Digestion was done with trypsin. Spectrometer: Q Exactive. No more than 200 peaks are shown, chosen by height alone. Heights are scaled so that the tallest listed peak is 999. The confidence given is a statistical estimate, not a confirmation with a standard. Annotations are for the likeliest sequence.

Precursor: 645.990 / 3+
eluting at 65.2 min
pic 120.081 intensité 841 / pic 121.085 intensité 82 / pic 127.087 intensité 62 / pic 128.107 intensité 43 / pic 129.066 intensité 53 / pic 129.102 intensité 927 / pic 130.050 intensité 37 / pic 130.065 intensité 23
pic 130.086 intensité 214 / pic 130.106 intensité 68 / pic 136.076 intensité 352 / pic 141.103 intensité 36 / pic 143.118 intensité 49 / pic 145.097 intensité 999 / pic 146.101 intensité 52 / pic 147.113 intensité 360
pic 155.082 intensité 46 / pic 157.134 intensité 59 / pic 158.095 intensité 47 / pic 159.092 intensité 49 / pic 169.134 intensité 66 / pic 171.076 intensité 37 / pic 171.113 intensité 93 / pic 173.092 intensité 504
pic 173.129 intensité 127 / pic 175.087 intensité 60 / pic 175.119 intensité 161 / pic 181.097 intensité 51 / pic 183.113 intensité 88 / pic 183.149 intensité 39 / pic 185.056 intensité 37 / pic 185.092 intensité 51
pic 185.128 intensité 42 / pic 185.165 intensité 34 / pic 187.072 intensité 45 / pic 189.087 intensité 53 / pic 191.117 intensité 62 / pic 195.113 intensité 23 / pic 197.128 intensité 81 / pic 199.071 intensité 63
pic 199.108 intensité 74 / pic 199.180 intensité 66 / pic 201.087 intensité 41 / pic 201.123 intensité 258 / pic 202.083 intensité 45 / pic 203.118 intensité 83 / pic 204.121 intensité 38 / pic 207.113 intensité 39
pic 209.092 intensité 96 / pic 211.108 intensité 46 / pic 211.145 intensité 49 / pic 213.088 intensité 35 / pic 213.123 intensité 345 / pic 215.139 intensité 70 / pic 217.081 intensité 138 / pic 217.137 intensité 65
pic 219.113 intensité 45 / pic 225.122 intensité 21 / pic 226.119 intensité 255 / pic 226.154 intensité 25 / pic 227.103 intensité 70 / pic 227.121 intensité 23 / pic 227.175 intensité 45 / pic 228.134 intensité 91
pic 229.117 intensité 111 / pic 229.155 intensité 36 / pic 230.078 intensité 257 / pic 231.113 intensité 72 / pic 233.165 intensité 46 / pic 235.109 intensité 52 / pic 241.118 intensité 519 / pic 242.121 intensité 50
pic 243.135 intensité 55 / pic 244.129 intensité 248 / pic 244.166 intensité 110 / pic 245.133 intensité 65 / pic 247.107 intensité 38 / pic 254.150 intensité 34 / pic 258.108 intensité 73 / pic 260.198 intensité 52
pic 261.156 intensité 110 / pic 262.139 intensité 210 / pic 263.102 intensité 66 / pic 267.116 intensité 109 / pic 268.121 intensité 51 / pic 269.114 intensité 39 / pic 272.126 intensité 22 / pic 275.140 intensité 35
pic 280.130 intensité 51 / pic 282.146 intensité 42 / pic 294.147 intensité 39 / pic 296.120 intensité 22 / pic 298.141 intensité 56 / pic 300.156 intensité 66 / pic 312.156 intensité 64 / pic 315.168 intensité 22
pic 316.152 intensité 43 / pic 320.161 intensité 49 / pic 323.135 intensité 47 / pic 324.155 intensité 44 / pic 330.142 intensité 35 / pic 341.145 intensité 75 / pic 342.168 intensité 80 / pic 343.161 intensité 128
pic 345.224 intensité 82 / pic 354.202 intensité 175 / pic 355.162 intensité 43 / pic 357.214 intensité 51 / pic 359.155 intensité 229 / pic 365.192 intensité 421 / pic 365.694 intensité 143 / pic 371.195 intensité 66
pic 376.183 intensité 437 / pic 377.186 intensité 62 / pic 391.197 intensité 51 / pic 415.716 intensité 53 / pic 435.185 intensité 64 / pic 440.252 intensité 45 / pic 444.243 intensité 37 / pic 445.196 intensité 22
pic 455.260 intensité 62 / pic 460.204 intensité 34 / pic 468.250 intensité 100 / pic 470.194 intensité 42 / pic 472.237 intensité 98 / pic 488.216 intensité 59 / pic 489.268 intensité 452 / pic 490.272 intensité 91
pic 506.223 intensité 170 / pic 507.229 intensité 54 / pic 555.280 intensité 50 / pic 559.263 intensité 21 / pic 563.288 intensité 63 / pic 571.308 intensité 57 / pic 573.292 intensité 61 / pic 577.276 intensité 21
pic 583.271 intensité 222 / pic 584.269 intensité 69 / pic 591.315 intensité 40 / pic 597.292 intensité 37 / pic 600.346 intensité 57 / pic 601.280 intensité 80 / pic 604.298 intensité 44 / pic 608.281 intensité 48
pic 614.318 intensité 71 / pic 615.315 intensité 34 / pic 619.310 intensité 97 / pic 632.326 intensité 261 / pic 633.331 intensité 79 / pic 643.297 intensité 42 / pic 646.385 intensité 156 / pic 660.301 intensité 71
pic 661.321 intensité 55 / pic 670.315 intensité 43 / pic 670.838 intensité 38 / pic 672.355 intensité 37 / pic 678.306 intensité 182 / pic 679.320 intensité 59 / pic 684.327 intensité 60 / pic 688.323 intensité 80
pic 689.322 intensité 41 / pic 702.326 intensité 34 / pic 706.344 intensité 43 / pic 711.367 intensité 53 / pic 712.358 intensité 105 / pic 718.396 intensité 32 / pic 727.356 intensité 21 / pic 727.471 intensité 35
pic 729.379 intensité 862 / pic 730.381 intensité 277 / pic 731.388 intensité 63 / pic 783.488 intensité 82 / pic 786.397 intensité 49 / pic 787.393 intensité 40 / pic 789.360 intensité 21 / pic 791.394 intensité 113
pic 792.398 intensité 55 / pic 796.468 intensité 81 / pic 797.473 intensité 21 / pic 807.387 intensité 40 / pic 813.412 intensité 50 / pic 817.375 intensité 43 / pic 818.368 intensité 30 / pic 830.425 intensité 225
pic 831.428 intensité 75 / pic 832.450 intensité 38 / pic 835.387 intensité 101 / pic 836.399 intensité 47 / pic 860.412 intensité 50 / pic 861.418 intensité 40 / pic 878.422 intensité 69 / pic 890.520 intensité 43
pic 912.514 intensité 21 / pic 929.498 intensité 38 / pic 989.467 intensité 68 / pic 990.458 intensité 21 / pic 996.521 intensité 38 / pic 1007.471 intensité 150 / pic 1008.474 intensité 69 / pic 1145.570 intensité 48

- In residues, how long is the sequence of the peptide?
  It has 17 residues.

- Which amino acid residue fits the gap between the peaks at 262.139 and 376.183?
  They sit 114.044 apart, and that matches asparagine (N) (residue mass 114.043).

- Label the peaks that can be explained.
  147.113 [y_1], 262.139 [y_2], 376.183 [y_3], 489.268 [y_4], 632.326 [y_5], 729.379 [y_6], 365.192 [y_6 2+], 830.425 [y_7], 415.716 [y_7 2+], 929.498 [y_8], 1145.570 [y_10], 573.292 [y_10 2+], 173.092 [b_2], 320.161 [b_3], 435.185 [b_4], 563.288 [b_5], 282.146 [b_5 2+], 678.306 [b_6], 791.394 [b_7], 878.422 [b_8], 1007.471 [b_9], 604.298 [b_11 2+], 129.102 [y_1-H2O], 130.086 [y_1-NH3], 244.129 [y_2-H2O], 359.155 [y_3-NH3], 472.237 [y_4-NH3], 614.318 [y_5-H2O], 711.367 [y_6-H2O], 712.358 [y_6-NH3], 155.082 [b_2-H2O], 660.301 [b_6-H2O], 860.412 [b_8-H2O], 989.467 [b_9-H2O], 145.097 [a_2], 171.113 [TP-CO internal], 173.129 [IS-CO internal], 181.097 [TP-H2O internal], 183.113 [IS-H2O internal], 189.087 [SE-CO internal], 191.117 [AF-CO internal], 199.071 [SE-H2O internal], 199.108 [TP internal], 201.123 [IS internal], 202.083 [ND-CO internal], 213.123 [PE(me)-CO internal], 217.081 [SE internal], 219.113 [AF internal], 228.134 [LN internal], 229.117 [DI internal], 230.078 [ND internal], 235.109 [FD-CO internal], 241.118 [PE(me) internal], 263.102 [FD internal], 298.141 [DIS-H2O internal], 316.152 [DIS internal], 324.155 [TPE(me)-H2O internal], 342.168 [TPE(me) internal], 343.161 [LND internal], 354.202 [PE(me)L internal], 357.214 [KDI internal], 371.195 [E(me)LN internal], 391.197 [FDK internal], 444.243 [KDIS internal], 445.196 [DISE internal], 506.223 [FDKD internal], 583.271 [PE(me)LND internal], 120.081 [imm F], 121.085 [imm F isotope], 146.101 [a_2 isotope], 242.121 [PE(me) internal isotope], 245.133 [y_2-H2O isotope], 365.694 [y_6 2+ isotope], 377.186 [y_3 isotope], 490.272 [y_4 isotope], 507.229 [FDKD internal isotope], 633.331 [y_5 isotope], 730.381 [y_6 isotope], 731.388 [y_6 2nd isotope], 792.398 [b_7 isotope], 831.428 [y_7 isotope], 861.418 [b_8-H2O isotope], 1008.474 [b_9 isotope]

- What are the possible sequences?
  TAFDKDISEVTPE(me)LNDK, probability 0.90

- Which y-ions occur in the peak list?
  y1, y2, y3, y4, y5, y6, y7, y8 and y10.

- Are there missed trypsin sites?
  The chain stayed uncut after K5, which makes 1.

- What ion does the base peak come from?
  m/z 145.097 represents a_2, namely the first 2 residues (TA), charge 1+, minus CO.